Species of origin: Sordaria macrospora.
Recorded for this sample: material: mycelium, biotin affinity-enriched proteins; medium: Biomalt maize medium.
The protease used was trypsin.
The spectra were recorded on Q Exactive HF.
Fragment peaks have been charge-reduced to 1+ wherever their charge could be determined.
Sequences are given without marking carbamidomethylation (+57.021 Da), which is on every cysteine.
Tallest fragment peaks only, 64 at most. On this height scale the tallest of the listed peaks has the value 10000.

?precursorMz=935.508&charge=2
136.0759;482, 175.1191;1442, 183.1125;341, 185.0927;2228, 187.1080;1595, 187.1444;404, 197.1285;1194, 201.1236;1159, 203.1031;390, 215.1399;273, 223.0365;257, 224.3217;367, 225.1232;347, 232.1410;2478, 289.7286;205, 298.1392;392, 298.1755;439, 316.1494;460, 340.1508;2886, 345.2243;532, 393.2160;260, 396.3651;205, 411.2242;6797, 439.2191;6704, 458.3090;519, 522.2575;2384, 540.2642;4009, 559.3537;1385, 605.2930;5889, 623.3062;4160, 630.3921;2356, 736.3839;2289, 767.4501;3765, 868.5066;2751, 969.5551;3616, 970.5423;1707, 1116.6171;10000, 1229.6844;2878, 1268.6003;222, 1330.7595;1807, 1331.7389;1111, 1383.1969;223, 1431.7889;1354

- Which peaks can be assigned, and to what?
  175.1191: y1+ | 183.1125: internal VT-H2O | 185.0927: internal TT-H2O | 187.1444: internal TI-CO | 197.1285: a2+ | 201.1236: internal VT | 203.1031: internal TT | 215.1399: internal TI | 225.1232: b2+ | 232.1410: y2+ | 298.1392: internal DVT-H2O | 316.1494: internal DVT | 340.1508: b3+ | 345.2243: y3+ | 411.2242: a4+ | 439.2191: b4+ | 458.3090: y4+ | 522.2575: b5-H2O+ | 540.2642: b5+ | 559.3537: y5+ | 623.3062: b6-H2O+ | 630.3921: y6+ | 736.3839: b7-H2O+ | 767.4501: y7+ | 868.5066: y8+ | 969.5551: y9+ | 1116.6171: y10+ | 1229.6844: y11+ | 1330.7595: y12+ | 1431.7889: y13+

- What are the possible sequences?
  #1 [Gln->pyro-Glu]-QIDVTTIFTTHATLLGR (secure)

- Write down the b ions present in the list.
  b2, b3, b4 and b5.

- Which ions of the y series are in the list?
  y1, y2, y3, y4, y5, y6, y7, y8, y9, y10, y11, y12 and y13.

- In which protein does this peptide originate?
  Glycogen [starch] synthase (SMACR_06646, A0A8S8ZZL8), residues 181 to 197.